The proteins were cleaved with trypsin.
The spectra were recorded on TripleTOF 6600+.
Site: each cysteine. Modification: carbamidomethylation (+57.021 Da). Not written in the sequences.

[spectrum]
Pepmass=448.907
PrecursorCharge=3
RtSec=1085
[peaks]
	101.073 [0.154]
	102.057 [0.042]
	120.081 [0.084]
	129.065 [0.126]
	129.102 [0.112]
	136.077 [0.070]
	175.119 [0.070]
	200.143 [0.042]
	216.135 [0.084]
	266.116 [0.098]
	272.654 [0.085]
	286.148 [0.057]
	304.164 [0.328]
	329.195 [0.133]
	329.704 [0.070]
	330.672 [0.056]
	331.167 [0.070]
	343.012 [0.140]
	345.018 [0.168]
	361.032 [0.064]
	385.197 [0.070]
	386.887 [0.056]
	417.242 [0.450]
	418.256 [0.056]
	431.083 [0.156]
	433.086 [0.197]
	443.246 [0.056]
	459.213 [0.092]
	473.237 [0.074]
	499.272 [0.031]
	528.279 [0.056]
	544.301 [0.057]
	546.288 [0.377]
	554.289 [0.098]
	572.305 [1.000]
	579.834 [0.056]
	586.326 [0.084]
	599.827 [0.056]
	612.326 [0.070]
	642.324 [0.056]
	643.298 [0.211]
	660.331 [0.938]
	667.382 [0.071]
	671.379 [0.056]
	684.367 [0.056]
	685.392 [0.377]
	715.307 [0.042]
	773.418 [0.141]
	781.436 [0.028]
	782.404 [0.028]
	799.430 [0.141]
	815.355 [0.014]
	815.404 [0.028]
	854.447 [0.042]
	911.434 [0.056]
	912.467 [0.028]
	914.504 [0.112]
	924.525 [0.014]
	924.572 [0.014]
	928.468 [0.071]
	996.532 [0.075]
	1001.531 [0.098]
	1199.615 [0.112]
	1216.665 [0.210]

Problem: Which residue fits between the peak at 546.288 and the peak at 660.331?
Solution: Taking the difference yields 114.043, in agreement with asparagine (N), residue mass 114.043.

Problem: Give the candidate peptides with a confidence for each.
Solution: GASKDILNEIER (confidence 99%)

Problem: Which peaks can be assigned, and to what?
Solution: 101.07 a2, 129.07 b2, 175.12 y1, 216.14 int(SK), 286.15 y2-H2O, 304.16 y2, 330.67 y5^2, 417.24 y3, 459.21 b5, 528.28 y4-H2O, 546.29 y4, 554.29 b6-H2O, 572.31 b6, 599.83 y10-H2O^2, 642.32 y5-H2O, 643.30 y5-NH3, 660.33 y5, 667.38 b7-H2O, 685.39 b7, 773.42 y6, 782.40 b8-NH3, 799.43 b8, 911.43 b9-NH3, 928.47 b9, 1001.53 y8, 1199.62 y10-NH3, 1216.67 y10

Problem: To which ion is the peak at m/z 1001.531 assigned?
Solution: m/z 1001.531 is due to y8, that is, the last 8 residues (DILNEIER), charge 1+.

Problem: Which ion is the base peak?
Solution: The signal at m/z 572.305 is annotated b6: the first 6 residues (GASKDI), charge 1+.

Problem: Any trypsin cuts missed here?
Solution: 1 altogether: after K4.

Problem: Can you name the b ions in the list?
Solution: b2, b5, b6, b7, b8 and b9.